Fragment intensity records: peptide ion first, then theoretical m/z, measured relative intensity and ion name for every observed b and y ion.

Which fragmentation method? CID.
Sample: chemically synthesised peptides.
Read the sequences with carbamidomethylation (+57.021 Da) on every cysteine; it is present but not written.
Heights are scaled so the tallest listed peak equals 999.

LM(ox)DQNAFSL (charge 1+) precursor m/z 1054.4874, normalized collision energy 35
376.1537	50	b3
504.2122	100	b4
551.2824	20	y5
618.2552	160	b5
679.3409	40	y6
689.2923	490	b6
794.3679	100	y7
836.3607	999	b7
923.3928	460	b8
941.4033	30	y8

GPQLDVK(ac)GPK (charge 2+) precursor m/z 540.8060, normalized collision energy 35
155.0815	10	b2
244.1656	40	y2
283.1401	160	b3
285.6841	10	y5^2
301.1870	470	y3
343.1976	10	y6^2
396.2242	230	b4
463.7689	120	y8^2
471.2926	280	y4
511.2511	160	b5
512.2953	310	y9^2
570.3610	290	y5
610.3195	110	b6
685.3879	999	y6
780.4250	310	b7
798.4720	919	y7
837.4465	50	b8
926.5306	240	y8
934.4993	10	b9

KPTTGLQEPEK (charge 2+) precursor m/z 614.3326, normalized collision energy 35
226.1550	320	b2
276.1554	30	y2
327.2027	40	b3
373.2082	569	y3
428.2504	40	b4
451.2349	20	y8^2
476.7585	10	b9^2
485.2718	50	b5
501.7588	20	y9^2
502.2508	100	y4
541.2798	130	b10^2
550.2852	999	y10^2
598.3559	100	b6
630.3093	110	y5
726.4145	110	b7
743.3934	90	y6
800.4149	320	y7
855.4570	579	b8
901.4625	500	y8
952.5098	20	b9
1002.5102	609	y9
1081.5524	270	b10
1099.5630	939	y10

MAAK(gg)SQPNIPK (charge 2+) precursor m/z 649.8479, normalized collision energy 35
203.0849	10	b2
244.1656	509	y2
274.1220	40	b3
357.2496	20	y3
471.2926	30	y4
513.2905	160	y8^2
516.2599	260	b4
528.2687	10	b9^2
548.8091	410	y9^2
568.3453	579	y5
576.7952	20	b10^2
584.3276	130	y10^2
603.2919	90	b5
696.4039	100	y6
731.3505	280	b6
783.4359	549	y7
828.4033	20	b7
942.4462	30	b8
1025.5739	60	y8
1055.5303	999	b9
1096.6110	40	y9
1152.5830	10	b10

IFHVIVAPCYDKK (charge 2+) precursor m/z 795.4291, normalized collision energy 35
275.2078	60	y2
390.2347	30	y3
398.2187	500	b3
497.2871	480	b4
553.2980	30	y4
596.8234	90	y10^2
610.3712	430	b5
665.3528	509	y11^2
709.4396	500	b6
713.3287	30	y5
722.3763	40	b12^2
738.8870	120	y12^2
780.4767	509	b7
810.3815	589	y6
881.4186	749	y7
980.4870	779	y8
1037.5601	20	b9
1093.5710	999	y9
1192.6394	350	y10
1200.6234	30	b10
1315.6504	160	b11
1329.6984	30	y11
1443.7454	40	b12

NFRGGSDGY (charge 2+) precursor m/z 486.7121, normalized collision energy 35
182.0812	711	y1
239.1026	186	y2
262.1186	51	b2
266.6350	17	b5^2
310.1510	135	b6^2
354.1296	220	y3
356.1565	51	y7^2
367.6645	68	b7^2
396.1752	999	b8^2
418.2197	305	b3
429.6907	237	y8^2
441.1616	169	y4
475.2412	102	b4
498.1831	34	y5
532.2626	135	b5
555.2045	220	y6
619.2947	271	b6
711.3057	288	y7
734.3217	271	b7
791.3431	830	b8
858.3741	17	y8

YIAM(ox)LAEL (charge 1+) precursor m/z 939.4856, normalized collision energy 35
332.1816	30	y3
348.1918	20	b3
445.2657	40	y4
495.2272	80	b4
592.3011	40	y5
608.3112	170	b5
663.3382	110	y6
679.3484	460	b6
808.3909	999	b7

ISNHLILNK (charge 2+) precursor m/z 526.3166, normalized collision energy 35
201.1234	50	b2
226.6162	30	b4^2
244.1656	70	y4^2
261.1557	200	y2
315.1663	10	b3
339.7003	90	b6^2
369.2371	130	y6^2
374.2398	450	y3
426.2585	539	y7^2
452.2252	210	b4
453.2638	40	b8^2
469.7745	999	y8^2
487.3239	380	y4
565.3093	340	b5
600.4079	360	y5
678.3933	509	b6
737.4669	290	y6
791.4774	320	b7
851.5098	170	y7
905.5203	230	b8
938.5418	130	y8